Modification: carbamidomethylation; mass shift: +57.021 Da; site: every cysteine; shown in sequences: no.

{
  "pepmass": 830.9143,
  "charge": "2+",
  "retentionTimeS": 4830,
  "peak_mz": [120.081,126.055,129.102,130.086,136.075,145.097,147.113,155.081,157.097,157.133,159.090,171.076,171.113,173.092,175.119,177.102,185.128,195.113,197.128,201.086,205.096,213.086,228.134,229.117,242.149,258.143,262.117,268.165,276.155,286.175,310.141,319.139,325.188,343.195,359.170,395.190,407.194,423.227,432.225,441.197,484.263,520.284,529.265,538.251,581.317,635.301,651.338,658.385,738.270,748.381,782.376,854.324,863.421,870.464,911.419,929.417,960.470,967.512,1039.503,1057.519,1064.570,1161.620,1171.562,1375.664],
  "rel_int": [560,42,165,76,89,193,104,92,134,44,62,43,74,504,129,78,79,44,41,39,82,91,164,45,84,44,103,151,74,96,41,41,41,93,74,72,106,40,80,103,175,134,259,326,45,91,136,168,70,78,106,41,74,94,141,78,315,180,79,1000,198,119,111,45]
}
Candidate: TALGFNPPDLDIMEK - almost certain
Modified residues: none; Molecular formula: C74H117N17O24S; Matched intensity: 71%; Bonds covered: 13 of 14; Source protein: Sarcoplasmic/endoplasmic reticulum calcium ATPase 3 (ATP2A3, Q93084); Protein positions: 805-819; Protein's organism: Homo sapiens; Measured neutral mass: 1659.814 Da; Order taken from the database: T1-A2
Peak identities: 1057.52 (y_9), 120.08 (imm. F), 173.09 (b_2), 538.25 (PPDLD internal), 960.47 (y_8), 529.27 (y_9^2), 145.10 (a_2), 129.10 (y_1-18), 268.17 (b_3-18), 520.28 (y_4), 1171.56 (y_10), 407.19 (y_3), 147.11 (y_1), 441.20 (PDLD internal), 262.12 (FN internal), 286.18 (b_3), 343.20 (b_4), 155.08 (b_2-18), 213.09 (PD internal), 635.30 (y_5), 242.15 (ALG internal), 205.10 (GF internal), 432.23 (LGFN internal), 185.13 (AL internal), 1039.50 (y_9-18), 177.10 (GF-28 internal), 748.38 (y_6), 130.09 (y_1-17), 863.42 (y_7), 359.17 (FNP internal), 276.16 (y_2), 171.11 (LG internal), 229.12 (DL internal), 1375.66 (y_12), 195.11 (PP internal), 157.13 (AL-28 internal), 258.14 (y_2-18), 325.19 (b_4-18), 319.14 (GFN internal), 310.14 (PPD internal)

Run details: Sample species: Homo sapiens. Sample conditions: clinical group: rheumatoid arthritis; material: CD14+ monocytes; treatment: tocilizumab; time: 4 months; method: LC-MS/MS Q Exactive. The method of fragmentation was HCD.